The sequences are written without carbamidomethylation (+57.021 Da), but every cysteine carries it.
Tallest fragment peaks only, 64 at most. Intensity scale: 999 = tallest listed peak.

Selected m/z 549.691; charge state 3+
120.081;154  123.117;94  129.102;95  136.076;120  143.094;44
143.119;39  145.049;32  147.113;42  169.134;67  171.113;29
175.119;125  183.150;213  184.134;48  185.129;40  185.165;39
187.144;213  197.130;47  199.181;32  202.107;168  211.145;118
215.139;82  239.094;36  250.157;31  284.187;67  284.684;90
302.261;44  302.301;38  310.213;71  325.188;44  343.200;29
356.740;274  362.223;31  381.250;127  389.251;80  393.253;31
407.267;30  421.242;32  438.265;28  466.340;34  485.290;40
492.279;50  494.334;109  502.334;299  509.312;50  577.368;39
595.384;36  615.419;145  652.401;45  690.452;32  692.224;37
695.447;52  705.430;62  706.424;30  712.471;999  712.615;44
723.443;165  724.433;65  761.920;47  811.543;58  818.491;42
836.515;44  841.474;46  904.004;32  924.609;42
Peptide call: TIQPVLALVPIITLR, 0.99
Elemental formula: C78H139N19O19
Share of listed intensity explained: 62%
Cleavages seen: 10 of 14
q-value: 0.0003
From protein: Uncharacterized protein (Esi_0368_0009, D8LLI5)
Residues: 68-82
Measured neutral mass: 1646.051 Da
Order taken from the database: T1-I2, P4-L6, T13-L14
Peak labels: [(712.471, "y6"), (502.334, "y4"), (356.740, "y6^2"), (183.150, "internal PI-CO"), (187.144, "a2"), (723.443, "b7"), (615.419, "y5"), (381.250, "internal PVLA"), (175.119, "y1"), (211.145, "internal PI"), (494.334, "internal PVLAL"), (215.139, "b2"), (389.251, "y3"), (310.213, "internal PVL"), (705.430, "b7-H2O"), (811.543, "y7"), (695.447, "y6-NH3"), (197.130, "b2-H2O"), (652.401, "b6"), (325.188, "b3-H2O"), (836.515, "b8"), (185.129, "internal LA"), (343.200, "b3")]

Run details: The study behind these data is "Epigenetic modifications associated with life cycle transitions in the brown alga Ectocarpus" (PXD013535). Sampled organism(s): Ectocarpus siliculosus. Protein cleavage by trypsin. MS/MS on Q Exactive HF-X, fragmentation by HCD.